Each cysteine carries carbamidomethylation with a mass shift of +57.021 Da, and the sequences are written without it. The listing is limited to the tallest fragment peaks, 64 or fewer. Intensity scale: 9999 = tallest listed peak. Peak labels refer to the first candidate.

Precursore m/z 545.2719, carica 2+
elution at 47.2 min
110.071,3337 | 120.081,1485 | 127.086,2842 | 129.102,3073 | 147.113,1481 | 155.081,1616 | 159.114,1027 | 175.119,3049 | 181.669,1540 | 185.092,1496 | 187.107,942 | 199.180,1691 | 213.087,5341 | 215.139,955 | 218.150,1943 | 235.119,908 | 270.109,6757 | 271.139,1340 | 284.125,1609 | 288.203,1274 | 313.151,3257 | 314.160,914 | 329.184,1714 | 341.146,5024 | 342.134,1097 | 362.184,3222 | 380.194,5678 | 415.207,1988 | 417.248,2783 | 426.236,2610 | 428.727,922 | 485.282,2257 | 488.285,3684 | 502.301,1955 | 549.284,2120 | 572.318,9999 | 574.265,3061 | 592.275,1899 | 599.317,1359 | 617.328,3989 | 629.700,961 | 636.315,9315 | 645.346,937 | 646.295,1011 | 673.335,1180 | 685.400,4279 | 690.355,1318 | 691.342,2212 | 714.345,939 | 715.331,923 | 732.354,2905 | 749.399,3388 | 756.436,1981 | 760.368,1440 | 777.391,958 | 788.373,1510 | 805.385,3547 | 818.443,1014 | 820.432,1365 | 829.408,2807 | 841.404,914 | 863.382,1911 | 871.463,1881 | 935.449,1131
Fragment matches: 175.119 [y1]; 549.284 [y5]; 636.315 [y6]; 749.399 [y7]; 820.432 [y8]; 155.081 [b2]; 270.109 [b3]; 341.146 [b4]; 485.282 [y5-CH4SO]; 572.318 [y6-CH4SO]; 685.400 [y7-CH4SO]; 756.436 [y8-CH4SO]; 871.463 [y9-CH4SO]; 127.086 [a2]; 313.151 [a4]; 284.125 [internal PDA]; 329.184 [internal AISG]
Sequence: GPDAISGGLM[+15.9949]R
Confidence: 0.99
Mods: oxidation on M10; Molecular formula: C44H76N14O16S; Calculated monoisotopic mass: 1088.5284 Da; Error: +0.7 ppm; Share of listed intensity explained: 41%; Bonds covered: 6 of 10; Taxon: Mycobacterium tuberculosis; Observed mass: 1088.529 Da
Apparently also in the isolation window: ELHPDVNPDEAAQAK (3+, m/z 545.27): 147.113 [y1]; 218.150 [y2]; 380.194 [b3]; 417.248 [y4]; 488.285 [y5]; 592.275 [b5]; 617.328 [y6]; 691.342 [b6]; 732.354 [y7]; 805.385 [b7]; 829.408 [y8]

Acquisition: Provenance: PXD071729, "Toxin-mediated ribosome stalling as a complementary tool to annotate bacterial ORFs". Sample origin: Mycobacterium tuberculosis H37Rv. Cleaved with trypsin. For these measurements the instrument was Orbitrap Eclipse.